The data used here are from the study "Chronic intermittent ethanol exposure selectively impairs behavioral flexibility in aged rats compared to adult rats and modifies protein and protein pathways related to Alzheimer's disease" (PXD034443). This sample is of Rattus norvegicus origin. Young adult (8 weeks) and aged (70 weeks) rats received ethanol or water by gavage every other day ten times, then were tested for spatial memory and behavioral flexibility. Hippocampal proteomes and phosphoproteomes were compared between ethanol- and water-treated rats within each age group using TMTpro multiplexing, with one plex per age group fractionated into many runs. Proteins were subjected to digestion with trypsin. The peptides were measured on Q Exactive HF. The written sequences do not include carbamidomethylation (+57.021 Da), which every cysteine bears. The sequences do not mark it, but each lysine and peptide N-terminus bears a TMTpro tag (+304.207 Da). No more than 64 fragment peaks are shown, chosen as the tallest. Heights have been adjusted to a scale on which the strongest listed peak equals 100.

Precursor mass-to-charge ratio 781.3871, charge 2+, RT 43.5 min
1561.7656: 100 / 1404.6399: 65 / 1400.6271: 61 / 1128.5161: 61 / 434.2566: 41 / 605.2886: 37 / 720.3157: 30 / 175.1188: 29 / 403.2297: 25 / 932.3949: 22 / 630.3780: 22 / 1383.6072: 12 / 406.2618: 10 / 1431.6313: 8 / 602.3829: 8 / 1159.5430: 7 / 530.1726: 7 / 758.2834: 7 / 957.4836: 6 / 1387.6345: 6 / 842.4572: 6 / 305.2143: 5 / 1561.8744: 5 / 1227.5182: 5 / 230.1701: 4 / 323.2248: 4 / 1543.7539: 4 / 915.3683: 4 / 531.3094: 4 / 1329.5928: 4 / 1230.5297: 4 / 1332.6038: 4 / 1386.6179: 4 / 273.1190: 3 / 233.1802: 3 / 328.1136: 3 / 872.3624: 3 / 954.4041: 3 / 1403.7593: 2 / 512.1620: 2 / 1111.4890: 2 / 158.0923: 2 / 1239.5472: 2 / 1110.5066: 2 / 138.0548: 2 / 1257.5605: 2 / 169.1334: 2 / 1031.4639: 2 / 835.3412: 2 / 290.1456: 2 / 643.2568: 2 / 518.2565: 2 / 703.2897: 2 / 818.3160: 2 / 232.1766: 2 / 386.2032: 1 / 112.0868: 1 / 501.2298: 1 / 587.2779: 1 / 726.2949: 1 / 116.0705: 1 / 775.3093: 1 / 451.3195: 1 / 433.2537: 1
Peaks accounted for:
175.1188 → y_1 +R
290.1456 → y_2 +D
403.2297 → y_3 +L
518.2565 → y_4 +D
605.2886 → y_5 +S
720.3157 → y_6 +D
835.3412 → y_7 +D
932.3949 → y_8 +P
1031.4639 → y_9 +V
1128.5161 → y_10 +P
434.2566 → b_1 +E
531.3094 → b_2 +P
630.3780 → b_3 +V
842.4572 → b_5 +PD
957.4836 → b_6 +D
1159.5430 → b_8 +SD
158.0923 → y_1-NH3
273.1190 → y_2-NH3
386.2032 → y_3-NH3
501.2298 → y_4-NH3
587.2779 → y_5-H2O
703.2897 → y_6-NH3
818.3160 → y_7-NH3
915.3683 → y_8-NH3
1110.5066 → y_10-H2O
1111.4890 → y_10-NH3
406.2618 → a_1
602.3829 → a_3
1561.7656 → precursor
328.1136 → internal PDD
530.1726 → internal PDDSD
643.2568 → internal PDDSDL
112.0868 → imm(R-NH3)
305.2143 → tag ion
Candidate: EPVPDDSDLDR [near certain]
Elemental formula: C59[13C]7H105N15[15N]2O26; Monoisotopic mass: 1560.7592 Da; Error: +0.3 ppm; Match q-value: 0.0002; Stretches of unproven order: none